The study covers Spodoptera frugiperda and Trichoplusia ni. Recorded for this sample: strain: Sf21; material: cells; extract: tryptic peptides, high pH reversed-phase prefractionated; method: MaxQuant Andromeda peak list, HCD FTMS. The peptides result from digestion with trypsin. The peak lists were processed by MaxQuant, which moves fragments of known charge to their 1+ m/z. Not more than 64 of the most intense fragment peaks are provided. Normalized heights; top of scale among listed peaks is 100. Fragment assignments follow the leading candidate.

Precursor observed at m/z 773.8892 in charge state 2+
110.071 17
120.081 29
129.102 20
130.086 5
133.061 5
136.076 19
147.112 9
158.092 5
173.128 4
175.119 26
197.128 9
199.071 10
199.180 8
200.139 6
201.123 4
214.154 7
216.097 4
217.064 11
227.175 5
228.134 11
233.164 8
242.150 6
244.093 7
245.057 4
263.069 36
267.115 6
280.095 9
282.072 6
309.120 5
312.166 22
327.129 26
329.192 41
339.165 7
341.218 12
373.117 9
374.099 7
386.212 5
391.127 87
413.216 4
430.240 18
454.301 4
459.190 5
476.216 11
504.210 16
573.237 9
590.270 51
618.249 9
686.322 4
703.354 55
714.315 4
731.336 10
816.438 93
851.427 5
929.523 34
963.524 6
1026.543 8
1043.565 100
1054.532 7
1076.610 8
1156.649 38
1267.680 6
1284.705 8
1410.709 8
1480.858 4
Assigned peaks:
175.119  y1
329.192  y3
430.240  y4
590.270  y5
703.354  y6
816.438  y7
929.523  y8
1043.565  y9
1156.649  y10
1284.705  y11
263.069  b2
391.127  b3
504.210  b4
618.249  b5
731.336  b6
158.092  y1-NH3
312.166  y3-NH3
413.216  y4-NH3
686.322  y6-NH3
1026.543  y9-NH3
1267.680  y11-NH3
199.071  b2-CH4SO
245.057  b2-H2O
327.129  b3-CH4SO
373.117  b3-H2O
374.099  b3-NH3
714.315  b6-NH3
476.216  a4
199.180  int(IL-CO)
200.139  int(IN-CO)
214.154  int(QI-CO)
216.097  int(DQ-CO)
227.175  int(IL)
228.134  int(IN)
242.150  int(QI)
244.093  int(DQ)
341.218  int(INI)
454.301  int(INIL)
Possible sequences:
1. M[Oxidation]DQINILIC[Carbamidomethyl]TPGR (0.99)
Modified residues: oxidation on M1 and carbamidomethylation on C9 | Intensity explained: 78% | Cleavages seen: 10 of 12 | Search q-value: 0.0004 | Observed mass: 1545.764 Da